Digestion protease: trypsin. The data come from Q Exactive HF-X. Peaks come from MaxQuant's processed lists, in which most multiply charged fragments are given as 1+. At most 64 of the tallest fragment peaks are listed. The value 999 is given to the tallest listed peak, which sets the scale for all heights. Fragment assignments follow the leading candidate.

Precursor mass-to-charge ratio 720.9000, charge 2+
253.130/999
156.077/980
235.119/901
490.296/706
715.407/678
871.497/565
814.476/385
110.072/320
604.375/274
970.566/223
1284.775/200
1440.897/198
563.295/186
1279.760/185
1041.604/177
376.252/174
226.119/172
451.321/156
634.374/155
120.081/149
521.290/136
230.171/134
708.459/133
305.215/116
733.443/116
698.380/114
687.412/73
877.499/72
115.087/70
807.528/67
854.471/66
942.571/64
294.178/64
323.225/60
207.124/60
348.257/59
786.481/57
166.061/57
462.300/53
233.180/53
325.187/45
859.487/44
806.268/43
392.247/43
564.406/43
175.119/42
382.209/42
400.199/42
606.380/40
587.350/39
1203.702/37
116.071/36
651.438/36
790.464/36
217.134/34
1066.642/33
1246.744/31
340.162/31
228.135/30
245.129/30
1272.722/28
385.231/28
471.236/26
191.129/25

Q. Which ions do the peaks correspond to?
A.
mz,ion
156.077,y1
253.130,y2
400.199,y3
471.236,y4
376.252,b1
490.296,b2
587.350,b3
715.407,b4
814.476,b5
871.497,b6
970.566,b7
1041.604,b8
235.119,y2-H2O
698.380,b4-NH3
854.471,b6-NH3
348.257,a1
462.300,a2
687.412,a4
786.481,a5
942.571,a7
217.134,int FP-CO
226.119,int PQ
228.135,int QV
245.129,int FP
325.187,int PQV
340.162,int NPQ
382.209,int PQVG
110.072,imm. H
120.081,imm. F
305.215,whole tag

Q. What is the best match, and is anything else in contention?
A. [TMTpro]-ANPQVGVAFPH (prob. 99%)

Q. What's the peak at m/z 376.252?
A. Identity of m/z 376.252: b1 - the first residue (A), charge 1+.

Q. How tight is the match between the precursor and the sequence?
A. +0.6 ppm, based on a calculated m/z of 720.8996.

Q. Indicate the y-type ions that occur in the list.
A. y1, y2, y3 and y4.